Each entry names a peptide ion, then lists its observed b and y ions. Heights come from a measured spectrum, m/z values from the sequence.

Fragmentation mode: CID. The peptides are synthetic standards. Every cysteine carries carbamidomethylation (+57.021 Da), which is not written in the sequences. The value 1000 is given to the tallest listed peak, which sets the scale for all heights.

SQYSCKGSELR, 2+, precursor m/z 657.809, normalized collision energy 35
(550.264,1000) "y9^2"
(936.457,774) "y8"
(561.299,757) "y5"
(1099.520,565) "y9"
(288.203,556) "y2"
(1027.415,504) "b9"
(849.425,364) "y7"
(689.394,266) "y6"
(216.098,216) "b2"
(379.161,149) "b3"
(626.224,141) "b5"
(504.278,117) "y4"
(468.732,106) "y8^2"
(1140.499,89) "b10"
(811.340,71) "b7"
(417.246,64) "y3"
(614.293,48) "y10^2"
(425.216,41) "y7^2"
(754.319,41) "b6"
(898.372,36) "b8"
(466.193,32) "b4"
(570.753,16) "b10^2"
(345.201,9) "y6^2"
(377.663,5) "b6^2"
(1227.579,4) "y10"
(281.153,3) "y5^2"
(514.211,2) "b9^2"
(406.174,1) "b7^2"

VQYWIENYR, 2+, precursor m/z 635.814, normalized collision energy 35
(1043.495,1000) "y7"
(880.431,370) "y6"
(694.352,276) "y5"
(228.134,256) "b2"
(581.268,253) "y4"
(391.198,150) "b3"
(577.277,143) "b4"
(690.361,131) "b5"
(522.251,94) "y7^2"
(452.225,89) "y3"
(586.280,61) "y8^2"
(819.404,50) "b6"
(338.182,49) "y2"
(933.446,25) "b7"
(1096.510,18) "b8"
(440.719,4) "y6^2"
(347.680,2) "y5^2"
(1171.553,1) "y8"
(291.138,1) "y4^2"

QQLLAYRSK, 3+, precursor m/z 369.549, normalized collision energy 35
(312.677,1000) "y5^2"
(425.761,443) "y7^2"
(277.158,228) "y4^2"
(553.309,189) "y4"
(480.767,178) "b8^2"
(624.346,94) "y5"
(554.330,45) "b5"
(489.790,43) "y8^2"
(257.124,29) "b2"
(390.246,28) "y3"
(147.113,22) "y1"
(483.293,9) "b4"
(234.145,8) "y2"
(437.251,8) "b7^2"
(369.219,7) "y6^2"
(370.208,2) "b3"
(737.430,2) "y6"

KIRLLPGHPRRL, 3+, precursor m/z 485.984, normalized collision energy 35
(458.298,1000) "b8^2"
(662.925,555) "b11^2"
(444.304,490) "y3"
(473.291,389) "y8^2"
(584.875,356) "b10^2"
(529.833,282) "y9^2"
(624.456,165) "b5"
(778.530,161) "b7"
(398.287,150) "b3"
(271.182,139) "y4^2"
(416.749,132) "y7^2"
(607.883,112) "y10^2"
(664.425,109) "y11^2"
(339.712,91) "y5^2"
(541.357,91) "y4"
(288.203,89) "y2"
(368.222,77) "y6^2"
(389.769,65) "b7^2"
(915.589,62) "b8"
(242.186,55) "b2"
(312.731,53) "b5^2"
(361.258,43) "b6^2"
(511.371,32) "b4"
(678.416,30) "y5"
(721.508,30) "b6"
(256.189,19) "b4^2"
(506.824,17) "b9^2"
(832.490,10) "y7"
(1168.743,4) "b10"
(735.437,3) "y6"
(144.605,1) "y2^2"
(1012.641,1) "b9"

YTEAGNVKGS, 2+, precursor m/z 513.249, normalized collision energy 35
(761.379,1000) "y8"
(504.278,746) "y5"
(561.299,498) "y6"
(632.336,439) "y7"
(265.118,360) "b2"
(465.198,187) "b4"
(291.166,173) "y3"
(863.426,166) "b8"
(735.331,120) "b7"
(460.727,118) "b9^2"
(862.427,102) "y9"
(394.161,100) "b3"
(390.235,77) "y4"
(431.717,71) "y9^2"
(432.217,71) "b8^2"
(163.071,39) "y2"
(920.447,30) "b9"
(636.262,29) "b6"
(381.193,29) "y8^2"
(522.219,9) "b5"
(281.153,1) "y6^2"
(316.672,1) "y7^2"

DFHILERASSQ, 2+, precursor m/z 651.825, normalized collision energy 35
(790.405,1000) "y7"
(520.778,917) "y9^2"
(903.489,551) "y8"
(400.162,516) "b3"
(594.312,423) "y10^2"
(513.246,359) "b4"
(677.321,347) "y6"
(626.330,192) "b5"
(548.279,184) "y5"
(1069.542,155) "b9"
(1156.575,135) "b10"
(535.275,122) "b9^2"
(755.372,114) "b6"
(982.510,113) "b8"
(911.473,81) "b7"
(578.791,74) "b10^2"
(234.108,55) "y2"
(491.759,46) "b8^2"
(1040.548,37) "y9"
(392.178,22) "y4"
(321.140,22) "y3"
(456.240,18) "b7^2"
(263.103,3) "b2"
(339.164,2) "y6^2"
(452.248,2) "y8^2"
(378.190,1) "b6^2"
(1187.617,1) "y10"

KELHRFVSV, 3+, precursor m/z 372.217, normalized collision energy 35
(508.288,1000) "b4"
(499.283,974) "b8^2"
(455.767,455) "b7^2"
(205.118,212) "y2"
(118.086,143) "y1"
(493.775,67) "y8^2"
(429.253,47) "y7^2"
(254.648,46) "b4^2"
(607.356,34) "y5"
(304.182,25) "y5^2"
(304.187,25) "y3"
(451.255,17) "y4"
(406.232,16) "b6^2"
(258.145,7) "b2"
(372.711,7) "y6^2"
(664.389,3) "b5"
(811.457,1) "b6"
(744.415,1) "y6"

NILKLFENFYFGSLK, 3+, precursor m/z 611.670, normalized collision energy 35
(803.437,1000) "y13^2"
(551.319,492) "y5"
(714.382,439) "y6"
(560.313,287) "b9^2"
(715.379,277) "b11^2"
(552.772,243) "y9^2"
(746.895,187) "y12^2"
(486.779,152) "b8^2"
(582.397,152) "b5"
(972.551,151) "b8"
(488.250,143) "y8^2"
(641.845,140) "b10^2"
(843.948,130) "b14^2"
(404.250,118) "y4"
(341.218,116) "b3"
(228.134,114) "b2"
(729.466,113) "b6"
(787.406,109) "b13^2"
(861.451,91) "y7"
(858.508,80) "b7"
(743.890,70) "b12^2"
(1119.620,70) "b9"
(431.229,69) "y7^2"
(469.313,62) "b4"
(626.306,58) "y10^2"
(357.695,56) "y6^2"
(975.493,54) "y8"
(682.848,52) "y11^2"
(429.758,48) "b7^2"
(260.197,38) "y2"
(347.229,38) "y3"
(365.237,27) "b6^2"
(276.163,17) "y5^2"
(1282.683,9) "b10"
(235.160,4) "b4^2"
(1104.536,3) "y9"

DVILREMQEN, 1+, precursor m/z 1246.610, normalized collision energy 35
(1114.556,1000) "b9"
(1131.583,652) "y9"
(985.514,80) "b8"
(597.372,51) "b5"
(726.414,41) "b6"
(857.455,28) "b7"
(1032.514,24) "y8"
(806.346,19) "y6"
(919.430,18) "y7"
(441.271,11) "b4"
(650.245,4) "y5"
(390.162,3) "y3"
(521.202,3) "y4"

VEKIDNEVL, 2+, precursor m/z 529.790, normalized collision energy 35
(464.243,1000) "b8^2"
(927.478,415) "b8"
(828.410,401) "b7"
(830.462,185) "y7"
(414.709,143) "b7^2"
(699.367,119) "b6"
(585.324,104) "b5"
(229.118,99) "b2"
(231.170,67) "y2"
(470.297,63) "b4"
(702.367,54) "y6"
(357.213,50) "b3"
(474.256,35) "y4"
(589.283,25) "y5"
(959.504,19) "y8"
(360.213,16) "y3"
(350.187,10) "b6^2"
(480.256,5) "y8^2"
(293.166,1) "b5^2"

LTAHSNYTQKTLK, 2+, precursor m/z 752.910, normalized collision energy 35
(1082.584,1000) "y9"
(610.325,814) "y10^2"
(645.844,746) "y11^2"
(679.857,588) "b12^2"
(696.367,467) "y12^2"
(995.552,416) "y8"
(718.446,384) "y6"
(624.310,369) "b6"
(1144.575,297) "b10"
(1016.480,260) "b9"
(623.315,215) "b11^2"
(787.373,208) "b7"
(423.235,197) "b4"
(361.245,194) "y3"
(881.509,189) "y7"
(510.267,187) "b5"
(1219.643,151) "y10"
(617.398,137) "y5"
(888.421,137) "b8"
(572.791,130) "b10^2"
(489.340,120) "y4"
(260.197,119) "y2"
(1358.706,91) "b12"
(1245.622,66) "b11"
(1290.680,64) "y11"
(286.176,29) "b3"
(394.190,25) "b7^2"
(215.139,22) "b2"
(498.280,18) "y8^2"
(441.258,11) "y7^2"
(444.714,11) "b8^2"
(359.727,6) "y6^2"
(1391.728,6) "y12"